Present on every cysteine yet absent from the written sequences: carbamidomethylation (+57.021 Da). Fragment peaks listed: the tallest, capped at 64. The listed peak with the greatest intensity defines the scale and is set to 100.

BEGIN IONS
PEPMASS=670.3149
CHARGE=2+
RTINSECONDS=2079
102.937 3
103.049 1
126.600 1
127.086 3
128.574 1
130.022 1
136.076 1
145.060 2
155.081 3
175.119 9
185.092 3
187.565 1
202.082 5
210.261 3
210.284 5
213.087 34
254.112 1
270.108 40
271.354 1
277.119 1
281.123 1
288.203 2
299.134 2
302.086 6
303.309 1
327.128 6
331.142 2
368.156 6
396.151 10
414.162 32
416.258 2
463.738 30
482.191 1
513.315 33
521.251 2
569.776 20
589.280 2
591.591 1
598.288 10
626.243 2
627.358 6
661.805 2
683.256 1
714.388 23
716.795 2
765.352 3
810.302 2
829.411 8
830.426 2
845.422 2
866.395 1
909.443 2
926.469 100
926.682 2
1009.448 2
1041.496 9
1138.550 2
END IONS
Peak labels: [(175.119, "y1"), (288.203, "y2"), (416.258, "y3"), (513.315, "y4"), (627.358, "y5"), (714.388, "y6"), (829.411, "y7"), (926.469, "y8"), (463.738, "y8^2+"), (1041.496, "y9"), (521.251, "y9^2+"), (1138.550, "y10"), (569.776, "y10^2+"), (598.288, "y11^2+"), (145.060, "b2"), (202.082, "b3"), (299.134, "b4"), (414.162, "b5"), (626.243, "b7"), (909.443, "y8-NH3"), (589.280, "y11-H2O^2+"), (281.123, "b4-H2O"), (396.151, "b5-H2O"), (661.805, "prec-NH3^2+"), (127.086, "internal-GP-CO"), (155.081, "internal-GP"), (185.092, "internal-PD-CO"), (213.087, "internal-PD"), (270.108, "internal-GPD"), (327.128, "internal-GGPD")]
ID: SGGPDPDSNPQLR
Conf.: 99%
Modified residues: none
Calculated monoisotopic mass: 1338.6164 Da
Mass error: -0.9 ppm
Backbone bonds with an ion: 11 of 12
Protein match: Probable transcriptional regulatory protein BSQ49_08310 (BSQ49_08310, A0A3Q8CDT0)
Protein positions: 38-50
Taxon: Liquorilactobacillus hordei
Observed mass: 1338.615 Da
Order taken from the database: S1-G2

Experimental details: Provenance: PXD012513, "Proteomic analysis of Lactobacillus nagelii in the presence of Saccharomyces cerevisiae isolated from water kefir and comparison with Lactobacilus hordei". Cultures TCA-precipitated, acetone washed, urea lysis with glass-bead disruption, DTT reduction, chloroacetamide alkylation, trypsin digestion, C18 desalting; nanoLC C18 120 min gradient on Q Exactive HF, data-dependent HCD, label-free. Sample details: organism: Liquorilactobacillus hordei; strain: TMW 1.1822; material: whole culture cells; treatment: none (single culture); time: 10 hour; medium: water kefir medium. Enzymatic digestion was performed using trypsin. Instrument: Q Exactive HF; fragmentation: HCD.